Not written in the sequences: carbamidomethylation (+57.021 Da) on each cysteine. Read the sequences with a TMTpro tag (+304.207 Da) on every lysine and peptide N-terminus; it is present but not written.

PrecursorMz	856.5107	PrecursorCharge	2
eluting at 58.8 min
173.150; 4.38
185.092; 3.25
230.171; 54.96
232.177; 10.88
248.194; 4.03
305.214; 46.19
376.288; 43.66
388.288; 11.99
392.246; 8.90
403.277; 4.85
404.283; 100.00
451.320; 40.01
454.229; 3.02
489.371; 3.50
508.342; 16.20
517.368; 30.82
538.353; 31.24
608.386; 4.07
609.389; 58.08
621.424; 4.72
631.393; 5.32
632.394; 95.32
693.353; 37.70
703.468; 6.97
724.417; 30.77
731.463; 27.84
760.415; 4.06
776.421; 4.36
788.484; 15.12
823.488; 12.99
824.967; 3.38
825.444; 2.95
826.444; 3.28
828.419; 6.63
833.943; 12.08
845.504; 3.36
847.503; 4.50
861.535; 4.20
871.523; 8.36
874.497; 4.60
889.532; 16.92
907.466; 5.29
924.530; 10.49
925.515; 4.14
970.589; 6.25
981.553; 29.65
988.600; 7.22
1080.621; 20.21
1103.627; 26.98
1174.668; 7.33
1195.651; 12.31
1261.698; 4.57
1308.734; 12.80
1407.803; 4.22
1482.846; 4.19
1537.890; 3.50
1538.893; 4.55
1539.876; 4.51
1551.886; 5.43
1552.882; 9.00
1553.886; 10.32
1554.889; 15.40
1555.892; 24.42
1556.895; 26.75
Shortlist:
- VIDVGTVDASK, probability 99%
Calculated monoisotopic mass: 1711.0013 Da
Error: +3.2 ppm
Order taken from the database: none
Peak labels:
404.283: b1
632.394: b3
609.389: y3
305.214: whole tag
376.288: a1
451.320: y1
538.353: y2
517.368: b2
724.417: y4
981.553: y7
731.463: b4
1103.627: b8
1080.621: y8
889.532: b6
788.484: b5
823.488: y5
1308.734: y10
1195.651: y9
924.530: y6
871.523: b6-H2O
1174.668: b9
988.600: b7
703.468: a4
970.589: b7-H2O
1261.698: b10
847.503: p-H2O 2+
861.535: a6
489.371: a2

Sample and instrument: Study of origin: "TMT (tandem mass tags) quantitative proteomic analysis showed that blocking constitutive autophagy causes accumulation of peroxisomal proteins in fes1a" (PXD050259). Sample origin: Arabidopsis thaliana. Experimental condition: material: seedlings; medium: MS solid medium. Protease: trypsin. Fragmentation by HCD; spectra measured on Q Exactive HF.